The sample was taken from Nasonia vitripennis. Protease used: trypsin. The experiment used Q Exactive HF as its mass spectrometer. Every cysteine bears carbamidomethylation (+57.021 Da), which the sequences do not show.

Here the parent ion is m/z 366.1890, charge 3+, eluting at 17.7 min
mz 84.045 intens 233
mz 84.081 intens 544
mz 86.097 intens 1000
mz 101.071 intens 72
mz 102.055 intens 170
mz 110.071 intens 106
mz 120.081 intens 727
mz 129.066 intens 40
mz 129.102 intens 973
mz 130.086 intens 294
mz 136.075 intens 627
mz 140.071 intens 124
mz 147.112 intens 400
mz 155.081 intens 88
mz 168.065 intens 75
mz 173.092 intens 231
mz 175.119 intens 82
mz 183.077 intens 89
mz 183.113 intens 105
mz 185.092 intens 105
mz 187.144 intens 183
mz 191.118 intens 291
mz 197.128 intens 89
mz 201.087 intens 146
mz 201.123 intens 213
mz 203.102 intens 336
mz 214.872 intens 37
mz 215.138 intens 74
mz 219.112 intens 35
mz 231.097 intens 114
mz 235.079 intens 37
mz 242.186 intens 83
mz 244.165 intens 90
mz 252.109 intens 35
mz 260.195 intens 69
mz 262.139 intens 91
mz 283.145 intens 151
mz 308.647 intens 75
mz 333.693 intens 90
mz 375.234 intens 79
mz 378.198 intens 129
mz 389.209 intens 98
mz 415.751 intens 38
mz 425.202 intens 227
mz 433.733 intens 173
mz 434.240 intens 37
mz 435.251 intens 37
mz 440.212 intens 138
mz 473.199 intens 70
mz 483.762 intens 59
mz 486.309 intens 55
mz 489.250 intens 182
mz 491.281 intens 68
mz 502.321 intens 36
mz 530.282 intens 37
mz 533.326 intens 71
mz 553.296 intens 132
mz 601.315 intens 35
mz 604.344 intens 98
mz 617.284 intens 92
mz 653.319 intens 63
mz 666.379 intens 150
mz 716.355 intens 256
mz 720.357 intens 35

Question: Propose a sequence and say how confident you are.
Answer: TEAELKYDK
ID confidence: confident, 99%

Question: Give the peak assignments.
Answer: 147.112 (y1) | 262.139 (y2) | 425.202 (y3) | 553.296 (y4) | 666.379 (y5) | 333.693 (y5^2+) | 433.733 (y7^2+) | 231.097 (b2) | 129.102 (y1-H2O) | 130.086 (y1-NH3) | 389.209 (y6-H2O^2+) | 489.250 (y8-H2O^2+) | 203.102 (a2) | 84.045 (imm(E-H2O)) | 84.081 (imm(K-NH3)) | 86.097 (imm(L/I)) | 102.055 (imm(E)) | 136.075 (imm(Y))